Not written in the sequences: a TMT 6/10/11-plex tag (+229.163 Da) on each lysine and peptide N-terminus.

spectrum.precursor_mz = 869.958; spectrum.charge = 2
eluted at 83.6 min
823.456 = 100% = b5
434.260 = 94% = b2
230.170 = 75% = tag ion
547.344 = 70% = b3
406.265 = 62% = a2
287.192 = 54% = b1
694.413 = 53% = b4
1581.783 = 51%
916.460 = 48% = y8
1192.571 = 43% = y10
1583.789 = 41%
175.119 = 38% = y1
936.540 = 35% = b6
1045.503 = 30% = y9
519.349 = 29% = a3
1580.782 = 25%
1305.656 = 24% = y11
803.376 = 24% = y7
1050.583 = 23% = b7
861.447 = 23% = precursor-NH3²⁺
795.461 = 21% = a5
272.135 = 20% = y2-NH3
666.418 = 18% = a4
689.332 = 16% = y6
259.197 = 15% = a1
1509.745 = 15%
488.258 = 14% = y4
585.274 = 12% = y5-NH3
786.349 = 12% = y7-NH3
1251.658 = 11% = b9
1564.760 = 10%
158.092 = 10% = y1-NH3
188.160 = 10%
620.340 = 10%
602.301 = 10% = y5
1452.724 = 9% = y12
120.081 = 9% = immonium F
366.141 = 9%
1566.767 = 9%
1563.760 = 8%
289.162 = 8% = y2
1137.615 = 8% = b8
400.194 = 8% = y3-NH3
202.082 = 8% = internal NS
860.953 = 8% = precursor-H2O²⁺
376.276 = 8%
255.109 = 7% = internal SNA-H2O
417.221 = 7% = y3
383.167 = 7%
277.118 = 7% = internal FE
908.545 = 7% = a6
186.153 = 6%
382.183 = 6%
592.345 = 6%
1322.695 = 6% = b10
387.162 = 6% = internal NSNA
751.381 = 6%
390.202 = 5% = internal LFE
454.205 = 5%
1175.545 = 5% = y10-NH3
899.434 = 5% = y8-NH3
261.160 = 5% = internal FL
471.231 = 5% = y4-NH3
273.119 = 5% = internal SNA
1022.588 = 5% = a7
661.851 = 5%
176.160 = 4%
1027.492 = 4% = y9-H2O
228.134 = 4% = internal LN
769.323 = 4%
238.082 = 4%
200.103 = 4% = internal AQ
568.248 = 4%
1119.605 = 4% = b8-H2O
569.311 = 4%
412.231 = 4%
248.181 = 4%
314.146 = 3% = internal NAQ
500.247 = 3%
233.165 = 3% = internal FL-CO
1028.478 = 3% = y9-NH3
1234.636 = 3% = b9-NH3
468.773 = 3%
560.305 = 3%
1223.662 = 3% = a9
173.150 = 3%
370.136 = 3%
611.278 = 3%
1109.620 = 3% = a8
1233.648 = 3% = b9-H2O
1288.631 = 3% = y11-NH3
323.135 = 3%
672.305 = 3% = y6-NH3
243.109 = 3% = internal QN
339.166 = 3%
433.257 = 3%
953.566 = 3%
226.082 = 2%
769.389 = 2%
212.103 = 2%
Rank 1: GFLFELNSNAQNR
Match probability: 0.99
PTMs: only the fixed ones
Monoisotopic mass: 1737.9001 Da
Protein match: TEP1-F (Tep3, Q9NFV6)
Taxon: Drosophila melanogaster
Measured neutral mass: 1737.901 Da

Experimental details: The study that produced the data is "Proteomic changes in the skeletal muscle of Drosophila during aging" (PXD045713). Species of origin: Drosophila melanogaster. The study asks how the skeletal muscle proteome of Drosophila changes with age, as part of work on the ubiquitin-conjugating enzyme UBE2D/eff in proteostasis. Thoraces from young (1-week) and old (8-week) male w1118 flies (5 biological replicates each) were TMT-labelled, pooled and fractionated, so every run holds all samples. Conditions of this sample: run type: fraction series; strain: w1118; material: thorax (skeletal muscle), male; mixed conditions: age 1 week and 8 weeks; fraction: 11. Digestion was done with trypsin. Fragmentation was carried out by HCD, with Orbitrap Fusion as the instrument.